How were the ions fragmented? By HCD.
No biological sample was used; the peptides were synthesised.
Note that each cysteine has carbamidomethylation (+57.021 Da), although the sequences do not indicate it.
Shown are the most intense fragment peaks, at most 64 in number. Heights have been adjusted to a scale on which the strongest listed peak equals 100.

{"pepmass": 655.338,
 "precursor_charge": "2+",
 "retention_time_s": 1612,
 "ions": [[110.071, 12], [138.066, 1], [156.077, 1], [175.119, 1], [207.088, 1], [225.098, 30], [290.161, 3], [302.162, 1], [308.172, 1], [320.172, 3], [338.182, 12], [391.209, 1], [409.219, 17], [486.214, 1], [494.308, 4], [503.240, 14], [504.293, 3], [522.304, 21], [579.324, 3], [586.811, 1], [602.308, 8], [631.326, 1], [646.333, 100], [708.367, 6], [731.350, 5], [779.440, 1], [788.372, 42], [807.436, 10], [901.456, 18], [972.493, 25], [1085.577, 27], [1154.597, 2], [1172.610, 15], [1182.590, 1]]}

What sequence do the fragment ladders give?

The precursor, m/z 655.338 with charge state 2+, has neutral mass 1308.661 Da.

Reading the y ions from the C-terminus, with water plus a proton (19.018) as the start:
y1 175.119: +156.101 = R
y(n) 503.240: +328.121 = an unassigned stretch
y(n) 602.308: +99.068 = V
y(n) 731.350: +129.042 = E
y(n) 788.372: +57.022 = G
y(n) 901.456: +113.084 = L/I
y(n) 972.493: +71.037 = A
y(n) 1085.577: +113.084 = L/I
y(n) 1172.610: +87.033 = S
The whole peptide (MH+) lies 137.06 above the last y ion, matching H

For the b series, read from the N-terminus and start from a proton (1.007):
b2 225.098: +224.091 = possibly H + S (order not shown)
b3 338.182: +113.084 = L/I
b4 409.219: +71.037 = A
b5 522.304: +113.085 = L/I
b6 579.324: +57.020 = G
b7 708.367: +129.043 = E
b8 807.436: +99.069 = V

What the steps support is HSLALGEV[328.121]R; they leave the rest open. Each L may be isoleucine.

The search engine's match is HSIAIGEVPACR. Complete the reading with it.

PAC(+57.02) weighs 328.121, for the gap of 328.121.
The whole peptide comes to 1308.661 Da, against 1308.661 measured.

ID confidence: very high, 99%
Ions assigned:
m/z 175.119: y1
m/z 503.240: y4
m/z 602.308: y5
m/z 731.350: y6
m/z 788.372: y7
m/z 901.456: y8
m/z 972.493: y9
m/z 1085.577: y10
m/z 1172.610: y11
m/z 586.811: y11²⁺
m/z 225.098: b2
m/z 338.182: b3
m/z 409.219: b4
m/z 522.304: b5
m/z 579.324: b6
m/z 708.367: b7
m/z 807.436: b8
m/z 486.214: y4-NH3
m/z 1154.597: y11-H2O
m/z 207.088: b2-H2O
m/z 320.172: b3-H2O
m/z 391.209: b4-H2O
m/z 504.293: b5-H2O
m/z 494.308: a5
m/z 779.440: a8
m/z 646.333: p-H2O²⁺
m/z 110.071: immonium H